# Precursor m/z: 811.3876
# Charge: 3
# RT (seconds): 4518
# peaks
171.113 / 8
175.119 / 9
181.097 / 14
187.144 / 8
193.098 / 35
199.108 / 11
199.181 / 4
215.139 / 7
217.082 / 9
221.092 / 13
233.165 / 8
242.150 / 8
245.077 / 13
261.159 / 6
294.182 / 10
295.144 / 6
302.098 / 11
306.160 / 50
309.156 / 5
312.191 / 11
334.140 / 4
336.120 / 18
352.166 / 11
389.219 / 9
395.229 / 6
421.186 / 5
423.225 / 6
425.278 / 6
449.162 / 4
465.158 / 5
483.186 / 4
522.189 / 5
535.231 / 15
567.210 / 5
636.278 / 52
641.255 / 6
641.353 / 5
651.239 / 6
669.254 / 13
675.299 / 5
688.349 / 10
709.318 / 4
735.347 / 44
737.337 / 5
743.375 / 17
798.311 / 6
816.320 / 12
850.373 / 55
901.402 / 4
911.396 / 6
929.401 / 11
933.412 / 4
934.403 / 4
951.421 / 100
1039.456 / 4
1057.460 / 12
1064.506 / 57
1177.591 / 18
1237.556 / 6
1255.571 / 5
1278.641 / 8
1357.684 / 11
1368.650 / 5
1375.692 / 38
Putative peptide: GYDEGFFIQPTIITDVTNDMR (near certain, 99%)
Mods: none
Monoisotopic mass: 2431.1366 Da
Matched intensity: 95%
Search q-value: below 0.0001
From protein: Aldehyde dehydrogenase family protein (GPY51_05675, A0A6L9JKY3)
Position in protein: 370-390
Protein's organism: Photorhabdus laumondii
Order not fixed by the main ion series: G1-Y2
Fragment matches:
171.113	PT-CO internal
175.119	y1
181.097	PT-H2O internal
187.144	TI-CO internal
193.098	a2
199.108	PT internal
215.139	TI internal
217.082	TD internal
221.092	b2
233.165	FI-CO internal
242.150	IQ internal
245.077	DE internal
261.159	FI internal
294.182	PTI-H2O internal
295.144	FF internal
302.098	DEG internal
306.160	y2
312.191	PTI internal
334.140	EGF internal
336.120	b3
352.166	GFF internal
389.219	FIQ internal
421.186	y3
425.278	PTII internal
449.162	DEGF internal
465.158	b4
522.189	b5
535.231	y4
636.278	y5
641.255	a6
641.353	PTIITD internal
651.239	b6-H2O
669.254	b6
688.349	y12^2
735.347	y6
743.375	y13-H2O^2
798.311	b7-H2O
816.320	b7
850.373	y7
901.402	a8
911.396	b8-H2O
929.401	b8
933.412	y8-H2O
934.403	y8-NH3
951.421	y8
1039.456	b9-H2O
1057.460	b9
1064.506	y9
1177.591	y10
1237.556	b11-H2O
1255.571	b11
1278.641	y11
1357.684	y12-H2O
1368.650	b12
1375.692	y12

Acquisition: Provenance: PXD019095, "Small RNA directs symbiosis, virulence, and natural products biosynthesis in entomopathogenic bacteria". Material from Photorhabdus laumondii was analysed. Enzyme used for proteolysis: trypsin. The spectra were recorded on Q Exactive.